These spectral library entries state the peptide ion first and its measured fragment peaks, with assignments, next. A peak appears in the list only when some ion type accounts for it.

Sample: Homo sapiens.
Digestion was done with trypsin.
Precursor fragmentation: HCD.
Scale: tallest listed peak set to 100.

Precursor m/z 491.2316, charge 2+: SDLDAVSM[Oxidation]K
104.053 ... 7% [M immonium];
129.102 ... 100% [y1-H2O];
130.086 ... 21% [y1-NH3];
147.113 ... 51% [y1];
175.071 ... 45% [a2];
203.066 ... 61% [b2];
258.144 ... 20% [internal-AVS];
294.148 ... 14% [y2];
317.181 ... 32% [y3-CH4SO];
381.179 ... 51% [y3];
413.164 ... 7% [b4-H2O];
416.249 ... 14% [y4-CH4SO];
431.173 ... 6% [b4];
480.246 ... 15% [y4];
487.288 ... 26% [y5-CH4SO];
551.284 ... 33% [y5];
602.314 ... 46% [y6-CH4SO];
666.313 ... 44% [y6];
715.399 ... 28% [y7-CH4SO];
779.390 ... 18% [y7]
Confidence: almost certain

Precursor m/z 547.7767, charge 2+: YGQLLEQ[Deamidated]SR
136.075 ... 66% [Y immonium];
158.092 ... 1% [y1-NH3];
175.118 ... 8% [y1];
186.087 ... 6% [internal-GQ];
193.096 ... 7% [a2];
214.155 ... 2% [internal-QL-CO];
221.091 ... 17% [b2];
242.148 ... 5% [internal-QL];
243.132 ... 2% [internal-LE];
245.124 ... 3% [y2-NH3];
262.151 ... 27% [y2];
299.170 ... 5% [internal-GQL];
317.164 ... 2% [y5^2];
321.154 ... 6% [a3];
332.122 ... 2% [b3-NH3];
349.150 ... 56% [b3];
391.193 ... 26% [y3];
428.729 ... 22% [y7-H2O^2];
434.238 ... 5% [a4];
445.204 ... 1% [b4-NH3];
462.233 ... 7% [b4];
502.223 ... 7% [y4-H2O];
520.235 ... 64% [y4];
539.262 ... 5% [parent-NH3^2];
615.313 ... 2% [y5-H2O];
633.319 ... 100% [y5];
728.396 ... 2% [y6-H2O];
746.402 ... 88% [y6];
815.388 ... 1% [b7-H2O];
856.450 ... 2% [y7-H2O];
857.437 ... 8% [y7-NH3];
874.465 ... 14% [y7];
914.456 ... 11% [y8-NH3];
931.481 ... 45% [y8]
Confidence: almost certain

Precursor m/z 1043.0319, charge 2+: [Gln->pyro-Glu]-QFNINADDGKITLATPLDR
175.118 ... 50% [y1];
259.104 ... 2% [b2];
290.144 ... 3% [y2];
342.175 ... 2% [internal-NIN];
373.149 ... 38% [b3];
416.141 ... 10% [internal-NADD];
458.238 ... 45% [a4];
483.255 ... 4% [y4-NH3];
486.233 ... 39% [b4];
500.282 ... 84% [y4];
583.251 ... 2% [b5-NH3];
592.855 ... 12% [y11^2];
600.276 ... 14% [b5];
601.331 ... 53% [y5];
650.364 ... 13% [y12^2];
671.312 ... 48% [b6];
672.372 ... 51% [y6];
743.396 ... 13% [y14^2];
785.451 ... 27% [y7];
791.916 ... 3% [y15-NH3^2];
800.422 ... 25% [y15^2];
856.960 ... 12% [y16^2];
886.497 ... 71% [y8];
901.365 ... 4% [b8];
958.395 ... 3% [b9];
999.579 ... 46% [y9];
1034.032 ... 51% [parent-H2O^2];
1034.525 ... 100% [parent-NH3^2];
1069.472 ... 11% [b10-NH3];
1184.701 ... 51% [y11];
1199.563 ... 28% [b11];
1299.719 ... 25% [y12];
1396.748 ... 5% [y13-H2O];
1413.708 ... 4% [b13];
1414.733 ... 27% [y13];
1484.744 ... 10% [b14];
1485.773 ... 23% [y14];
1567.760 ... 5% [b15-H2O];
1568.774 ... 11% [b15-NH3];
1585.762 ... 17% [b15];
1599.820 ... 12% [y15];
1600.835 ... 15% [y15 M+1];
1910.963 ... 16% [b18];
1911.960 ... 22% [b18 M+1]
Confidence: almost certain

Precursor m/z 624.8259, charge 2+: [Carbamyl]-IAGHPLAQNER
129.102 ... 12% [a1];
157.097 ... 5% [b1];
167.093 ... 13% [internal-GH-CO];
175.119 ... 13% [y1];
183.149 ... 2% [internal-PL-CO];
195.087 ... 6% [internal-GH];
200.139 ... 2% [a2];
211.143 ... 2% [internal-PL];
228.134 ... 5% [b2];
235.118 ... 2% [internal-HP];
266.124 ... 7% [internal-AGH];
282.181 ... 2% [internal-PLA];
285.155 ... 2% [b3];
394.219 ... 10% [a4];
401.176 ... 2% [y3-NH3];
414.221 ... 6% [y7^2];
418.207 ... 4% [y3];
422.214 ... 5% [b4];
473.745 ... 4% [y8-H2O^2];
482.750 ... 4% [y8^2];
546.263 ... 3% [y4];
546.781 ... 3% [y10^2];
617.300 ... 7% [y5];
730.385 ... 7% [y6];
810.410 ... 5% [y7-NH3];
827.436 ... 100% [y7];
964.498 ... 4% [y8];
1021.516 ... 5% [y9];
1092.556 ... 3% [y10]
Confidence: almost certain